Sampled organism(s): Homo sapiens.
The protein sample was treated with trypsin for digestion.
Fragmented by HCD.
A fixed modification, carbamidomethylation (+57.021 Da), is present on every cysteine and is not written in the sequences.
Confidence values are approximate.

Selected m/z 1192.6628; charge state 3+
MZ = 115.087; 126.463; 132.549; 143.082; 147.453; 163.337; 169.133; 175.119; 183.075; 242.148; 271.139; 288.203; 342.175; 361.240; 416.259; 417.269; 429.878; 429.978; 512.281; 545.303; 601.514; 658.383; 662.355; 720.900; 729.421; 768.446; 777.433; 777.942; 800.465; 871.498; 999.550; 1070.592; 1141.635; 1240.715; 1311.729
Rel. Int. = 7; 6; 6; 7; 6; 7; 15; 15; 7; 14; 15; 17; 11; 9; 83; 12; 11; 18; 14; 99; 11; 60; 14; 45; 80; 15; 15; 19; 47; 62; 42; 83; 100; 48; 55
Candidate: LPVSLAGHPVVAAQAAAVQAAAAQAAVAAQAAALEQLR selected as M+1
Probability: 90%
Chemical formula: C157H264N48O47
Calculated monoisotopic mass: 3573.9743 Da
Matched intensity: 83%
Bond coverage: 14 of 37
Source protein: AT-rich interactive domain-containing protein 3A (ARID3A, Q99856)
Precursor neutral mass: 3574.967 Da (M+1 peak)
Peaks accounted for:
175.119  y1
288.203  y2
416.259  y3
545.303  y4
658.383  y5
729.421  y6
800.465  y7
871.498  y8
999.550  y9
1070.592  y10
1141.635  y11
1240.715  y12
1311.729  y13
777.433  b17^2
768.446  b17-H2O^2
115.087  internal AA-CO
143.082  internal AA
242.148  internal QL
271.139  internal AAQ
342.175  internal AAQA
777.942  b17^2 isotope